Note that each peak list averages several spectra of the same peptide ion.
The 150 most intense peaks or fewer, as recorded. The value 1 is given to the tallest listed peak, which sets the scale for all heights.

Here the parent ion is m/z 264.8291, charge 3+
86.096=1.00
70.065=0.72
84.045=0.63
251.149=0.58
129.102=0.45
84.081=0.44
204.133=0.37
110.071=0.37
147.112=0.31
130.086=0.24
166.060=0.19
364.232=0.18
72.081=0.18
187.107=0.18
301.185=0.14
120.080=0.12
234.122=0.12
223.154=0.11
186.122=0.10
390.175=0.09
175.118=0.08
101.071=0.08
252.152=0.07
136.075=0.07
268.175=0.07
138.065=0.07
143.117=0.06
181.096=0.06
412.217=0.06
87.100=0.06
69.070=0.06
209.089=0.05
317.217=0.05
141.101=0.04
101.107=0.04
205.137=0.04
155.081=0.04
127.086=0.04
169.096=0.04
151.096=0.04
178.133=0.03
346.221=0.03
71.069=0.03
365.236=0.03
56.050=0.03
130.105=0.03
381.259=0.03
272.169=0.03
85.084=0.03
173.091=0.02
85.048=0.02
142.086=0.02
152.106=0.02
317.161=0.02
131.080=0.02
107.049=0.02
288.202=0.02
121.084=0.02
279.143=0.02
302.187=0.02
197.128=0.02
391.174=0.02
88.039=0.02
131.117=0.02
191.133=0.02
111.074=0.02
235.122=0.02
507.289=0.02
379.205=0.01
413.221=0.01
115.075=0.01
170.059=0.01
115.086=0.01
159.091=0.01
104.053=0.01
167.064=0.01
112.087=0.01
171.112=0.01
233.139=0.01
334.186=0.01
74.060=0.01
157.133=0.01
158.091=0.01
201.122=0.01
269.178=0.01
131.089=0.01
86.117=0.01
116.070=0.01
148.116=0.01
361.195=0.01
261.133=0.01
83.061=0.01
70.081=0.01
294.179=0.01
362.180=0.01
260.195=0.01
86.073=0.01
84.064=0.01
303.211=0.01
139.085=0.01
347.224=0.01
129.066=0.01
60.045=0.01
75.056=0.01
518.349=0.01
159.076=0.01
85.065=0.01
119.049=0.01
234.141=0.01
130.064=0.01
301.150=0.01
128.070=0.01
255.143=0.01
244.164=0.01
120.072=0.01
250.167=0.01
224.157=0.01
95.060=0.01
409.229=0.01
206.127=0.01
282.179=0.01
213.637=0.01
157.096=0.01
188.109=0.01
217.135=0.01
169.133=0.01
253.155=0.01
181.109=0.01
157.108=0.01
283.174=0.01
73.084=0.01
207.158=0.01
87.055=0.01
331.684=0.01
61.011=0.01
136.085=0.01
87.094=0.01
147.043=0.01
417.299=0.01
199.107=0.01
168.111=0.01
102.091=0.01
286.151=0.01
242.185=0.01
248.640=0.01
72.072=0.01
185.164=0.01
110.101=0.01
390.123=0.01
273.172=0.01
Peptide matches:
1. IHLQPGK: 0.95
Calculated monoisotopic mass: 791.4654 Da | Intensity explained: 74% | From protein: Inter-alpha-trypsin inhibitor heavy chain H2 (Itih2, Q61703) | Location: 198-204 | Organism: Mus musculus
Peaks accounted for:
ion	m/z
imm(P)	70.07
imm(P)+i	71.07
imm(P)+2i	72.07
y1²⁺	74.06
imm(Q-NH3)	84.05
imm(K-NH3)	84.08
imm(Q-NH3)+i	85.05
imm(K-NH3)+i	85.08
imm(L/I)	86.10
imm(Q)	101.07
imm(K)	101.11
imm(H)	110.07
imm(H)+i	111.07
PG-CO internal	127.09
y1-H2O	129.10
y1-NH3	130.09
y1-H2O+i	130.11
y1-NH3+i	131.09
y1	147.11
y1+i	148.12
y3²⁺	151.10
PG internal	155.08
y2-H2O	186.12
y2-NH3	187.11
y2-NH3+i	188.11
y2	204.13
y2+i	205.14
a2	223.15
a2+i	224.16
b2-H2O	233.14
b2	251.15
b2+i	252.15
b2+2i	253.16
y3-H2O	283.17
y3	301.19
y3+i	302.19
y6-NH3²⁺	331.68
b3-H2O	346.22
b3-H2O+i	347.22
b3	364.23
b3+i	365.24
HLQ internal	379.21
y4-NH3	412.22
y4-NH3+i	413.22

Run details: The sample was taken from Mus musculus. Fragmentation by HCD.